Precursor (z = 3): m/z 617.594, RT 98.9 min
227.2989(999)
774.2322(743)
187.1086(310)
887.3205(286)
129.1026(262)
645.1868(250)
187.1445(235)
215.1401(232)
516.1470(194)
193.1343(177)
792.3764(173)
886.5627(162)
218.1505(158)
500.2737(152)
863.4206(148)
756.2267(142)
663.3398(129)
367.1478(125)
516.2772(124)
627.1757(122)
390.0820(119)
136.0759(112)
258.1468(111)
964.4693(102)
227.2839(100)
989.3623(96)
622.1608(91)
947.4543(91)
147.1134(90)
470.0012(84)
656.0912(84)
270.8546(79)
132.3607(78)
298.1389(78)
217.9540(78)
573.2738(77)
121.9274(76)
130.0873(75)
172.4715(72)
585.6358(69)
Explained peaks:
| m/z | ion |
|---|---|
| 147.1134 | y1 +K |
| 218.1505 | y2 +A |
| 367.1478 | y3 +C[Methylthio] |
| 516.1470 | y4 +C[Methylthio] |
| 645.1868 | y5 +E |
| 774.2322 | y6 +E |
| 887.3205 | y7 +L |
| 500.2737 | b4 |
| 663.3398 | b5 +Y |
| 792.3764 | b6 +E |
| 863.4206 | b7 +A |
| 964.4693 | b8 +T |
| 129.1026 | y1-H2O |
| 130.0873 | y1-NH3 |
| 627.1757 | y5-H2O |
| 756.2267 | y6-H2O |
| 947.4543 | b8-NH3 |
| 187.1445 | int TL-CO |
| 215.1401 | int TL |
| 258.1468 | int AK[Carboxymethyl] |
| 136.0759 | Y immonium |
Shortlist:
- LAK[Carboxymethyl]EYEATLEEC[Methylthio]C[Methylthio]AK (prob. 0.70)
Precursor neutral mass: 1849.760 Da

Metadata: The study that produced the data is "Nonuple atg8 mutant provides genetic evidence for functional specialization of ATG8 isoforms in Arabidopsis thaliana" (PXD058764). Sample species: Arabidopsis thaliana. Sample details: strain: Col-0; material: seedlings, 7-day-old; extract: streptavidin pull-down of biotinylated proteins, on-bead trypsin digest. Proteins were proteolysed with trypsin. Instrument = Orbitrap Exploris 480; fragmentation = HCD.